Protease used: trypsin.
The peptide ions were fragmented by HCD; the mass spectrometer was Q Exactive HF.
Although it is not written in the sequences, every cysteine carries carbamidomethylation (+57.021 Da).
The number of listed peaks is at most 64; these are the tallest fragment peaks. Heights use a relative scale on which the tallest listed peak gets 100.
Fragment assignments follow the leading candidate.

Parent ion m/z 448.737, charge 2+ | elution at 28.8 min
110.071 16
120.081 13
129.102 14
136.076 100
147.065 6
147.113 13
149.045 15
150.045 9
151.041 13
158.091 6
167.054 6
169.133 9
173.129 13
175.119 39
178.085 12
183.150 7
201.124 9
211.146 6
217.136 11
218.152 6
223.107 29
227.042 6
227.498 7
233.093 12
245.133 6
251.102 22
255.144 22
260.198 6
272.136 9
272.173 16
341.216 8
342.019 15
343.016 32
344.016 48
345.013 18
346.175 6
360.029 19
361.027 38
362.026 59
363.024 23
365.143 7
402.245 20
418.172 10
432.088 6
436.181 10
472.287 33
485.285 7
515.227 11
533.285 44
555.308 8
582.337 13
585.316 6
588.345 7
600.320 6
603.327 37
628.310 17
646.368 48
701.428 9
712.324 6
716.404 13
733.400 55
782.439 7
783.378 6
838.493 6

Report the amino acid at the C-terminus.
The residue is arginine (R).

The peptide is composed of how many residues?
It has 7 residues.

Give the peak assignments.
- 175.119: y(1)
- 402.245: y(3)
- 533.285: y(4)
- 646.368: y(5)
- 733.400: y(6)
- 251.102: b(2)
- 158.091: y(1)-17
- 272.136: y(2)-17
- 233.093: b(2)-18
- 346.175: b(3)-18
- 223.107: a(2)
- 136.076: immonium Y

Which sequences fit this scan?
YSLMINR - 85% or YSLMLNR - 10%